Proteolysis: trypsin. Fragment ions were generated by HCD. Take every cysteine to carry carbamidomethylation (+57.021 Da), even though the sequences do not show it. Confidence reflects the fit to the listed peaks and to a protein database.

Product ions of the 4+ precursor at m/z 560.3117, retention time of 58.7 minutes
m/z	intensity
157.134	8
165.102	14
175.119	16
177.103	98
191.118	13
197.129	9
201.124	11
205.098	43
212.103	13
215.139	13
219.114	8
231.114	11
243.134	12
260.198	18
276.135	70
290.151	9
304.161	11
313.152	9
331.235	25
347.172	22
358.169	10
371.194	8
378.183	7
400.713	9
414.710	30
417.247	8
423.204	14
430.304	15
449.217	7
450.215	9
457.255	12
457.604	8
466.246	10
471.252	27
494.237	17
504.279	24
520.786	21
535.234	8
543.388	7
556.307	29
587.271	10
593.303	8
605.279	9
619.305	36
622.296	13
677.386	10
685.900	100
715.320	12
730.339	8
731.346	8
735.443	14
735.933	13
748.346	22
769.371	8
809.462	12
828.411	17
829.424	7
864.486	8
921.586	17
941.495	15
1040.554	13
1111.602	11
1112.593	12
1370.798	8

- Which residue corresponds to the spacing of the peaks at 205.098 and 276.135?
  Spacing 71.037 -> alanine (A), residue mass 71.037.

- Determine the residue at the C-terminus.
  Lysine (K).

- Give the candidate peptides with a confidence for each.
  1. GFAAFQFVPNTHHQLIVAIK, probability 99%

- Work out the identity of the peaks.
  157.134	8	?
165.102	14	?
175.119	16	?
177.103	98	a2
191.118	13	internal FA-CO
197.129	9	internal VP
201.124	11	?
205.098	43	b2
212.103	13	internal PN
215.139	13	?
219.114	8	internal FA
231.114	11	?
243.134	12	?
260.198	18	y2
276.135	70	b3
290.151	9	internal FAA
304.161	11	?
313.152	9	internal PNT
331.235	25	y3
347.172	22	b4
358.169	10	?
371.194	8	?
378.183	7	?
400.713	9	?
414.710	30	?
417.247	8	?
423.204	14	internal FQF
430.304	15	y4
449.217	7	?
450.215	9	?
457.255	12	?
457.604	8	y12+++
466.246	10	a5
471.252	27	?
494.237	17	b5
504.279	24	?
520.786	21	?
535.234	8	?
543.388	7	y5
556.307	29	?
587.271	10	internal PNTHH
593.303	8	?
605.279	9	b6-NH3
619.305	36	?
622.296	13	b6
677.386	10	y12-NH3++
685.900	100	y12++
715.320	12	?
730.339	8	?
731.346	8	?
735.443	14	y13++
735.933	13	?
748.346	22	?
769.371	8	b7
809.462	12	?
828.411	17	?
829.424	7	?
864.486	8	y15-NH3++
921.586	17	y8
941.495	15	?
1040.554	13	?
1111.602	11	?
1112.593	12	?
1370.798	8	y12
Looks chimeric with: LEQTLDDLEDSLER/3 at m/z 559.27, with y1 175.12, b2 243.13, y2 304.16, b3 371.19, y3 417.25, y4 504.28, y5 619.31, y6 748.35